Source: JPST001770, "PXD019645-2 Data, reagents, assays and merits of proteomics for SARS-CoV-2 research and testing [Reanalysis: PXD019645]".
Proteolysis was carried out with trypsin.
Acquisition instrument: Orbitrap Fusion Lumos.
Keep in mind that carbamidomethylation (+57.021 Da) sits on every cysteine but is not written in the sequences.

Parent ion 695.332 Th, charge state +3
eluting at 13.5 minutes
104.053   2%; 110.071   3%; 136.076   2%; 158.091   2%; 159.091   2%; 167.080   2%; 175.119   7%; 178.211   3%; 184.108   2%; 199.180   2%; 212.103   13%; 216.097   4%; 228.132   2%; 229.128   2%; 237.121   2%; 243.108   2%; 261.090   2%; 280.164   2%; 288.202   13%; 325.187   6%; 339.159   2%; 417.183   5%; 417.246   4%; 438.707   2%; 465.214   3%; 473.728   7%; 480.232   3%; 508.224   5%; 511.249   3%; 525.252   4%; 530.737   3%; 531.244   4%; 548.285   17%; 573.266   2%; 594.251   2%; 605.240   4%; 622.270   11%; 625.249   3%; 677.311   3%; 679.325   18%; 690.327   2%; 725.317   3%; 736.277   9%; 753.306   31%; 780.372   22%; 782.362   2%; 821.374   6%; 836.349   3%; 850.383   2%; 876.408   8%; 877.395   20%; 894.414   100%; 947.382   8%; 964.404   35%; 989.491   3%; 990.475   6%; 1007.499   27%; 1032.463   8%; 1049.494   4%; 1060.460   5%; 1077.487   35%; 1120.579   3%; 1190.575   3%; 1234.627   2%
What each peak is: 175.119 is y1 +R | 288.202 is y2 +L | 417.246 is y3 +E | 548.285 is y4 +M | 679.325 is y5 +M | 780.372 is y6 +T | 894.414 is y7 +N | 1007.499 is y8 +I | 1120.579 is y9 +L | 1234.627 is y10 +N | 243.108 is b3 +GAN | 508.224 is b5 +QH | 622.270 is b6 +N | 753.306 is b7 +M | 964.404 is b9 +PN | 1077.487 is b10 +L | 1190.575 is b11 +I | 158.091 is y1-NH3 | 876.408 is y7-H2O | 877.395 is y7-NH3 | 438.707 is y7-H2O²⁺ | 989.491 is y8-H2O | 990.475 is y8-NH3 | 605.240 is b6-NH3 | 736.277 is b7-NH3 | 947.382 is b9-NH3 | 1060.460 is b10-NH3 | 530.737 is b10-NH3²⁺ | 480.232 is a5 | 725.317 is a7 | 1049.494 is a10 | 184.108 is int PN-CO | 212.103 is int PN | 216.097 is int NT | 228.132 is int NL | 261.090 is int ME | 325.187 is int PNL | 104.053 is M immonium | 110.071 is H immonium
Plausible peptides:
1. GANQHNMPNLINTMMELR 99%
PTMs: none; Theoretical neutral mass: 2082.9761 Da; Bonds covered: 14 of 17; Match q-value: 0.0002; Residues whose order the peaks leave open: G1-N3, Q4-H5